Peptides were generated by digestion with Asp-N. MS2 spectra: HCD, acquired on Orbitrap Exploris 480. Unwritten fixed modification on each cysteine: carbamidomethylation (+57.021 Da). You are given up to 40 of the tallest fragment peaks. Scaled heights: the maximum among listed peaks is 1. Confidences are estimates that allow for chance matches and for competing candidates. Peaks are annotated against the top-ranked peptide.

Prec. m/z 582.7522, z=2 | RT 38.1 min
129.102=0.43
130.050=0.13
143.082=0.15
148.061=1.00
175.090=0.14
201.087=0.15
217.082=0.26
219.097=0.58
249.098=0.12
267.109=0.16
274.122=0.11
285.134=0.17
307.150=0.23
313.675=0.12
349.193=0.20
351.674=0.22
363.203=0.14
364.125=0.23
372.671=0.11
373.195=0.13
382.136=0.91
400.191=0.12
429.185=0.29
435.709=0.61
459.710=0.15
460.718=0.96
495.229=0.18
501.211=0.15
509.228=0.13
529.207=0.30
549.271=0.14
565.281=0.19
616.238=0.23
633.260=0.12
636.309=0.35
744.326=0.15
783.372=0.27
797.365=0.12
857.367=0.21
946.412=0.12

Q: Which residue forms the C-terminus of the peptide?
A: It is glutamate (E).

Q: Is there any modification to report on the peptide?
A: None to report.

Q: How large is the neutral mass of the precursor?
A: That works out to 1163.490 Da: (m/z − 1.00728) × 2.

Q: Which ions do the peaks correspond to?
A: y_1 = 148.061; y_2 = 219.097; y_5 = 549.271; y_6 = 636.309; y_7 = 783.372; y_8 2+ = 460.718; b_3 = 382.136; b_4 = 529.207; b_5 = 616.238; b_6 = 744.326; b_6 2+ = 372.671; b_8 = 946.412; b_9 2+ = 509.228; y_1-H2O = 130.050; y_2-H2O = 201.087; b_3-H2O = 364.125; b_7-H2O = 857.367; b_7-H2O 2+ = 429.185; a_2 = 217.082; a_4 = 501.211; int(AA) = 143.082; int(EH-H2O) = 249.098; int(EH) = 267.109; int(MAA) = 274.122; int(HF) = 285.134; int(FSK) = 363.203

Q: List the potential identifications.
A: DEHFSKMAAE
How sure: high, 99%

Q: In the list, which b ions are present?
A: b3, b4, b5, b6, b8 and b9.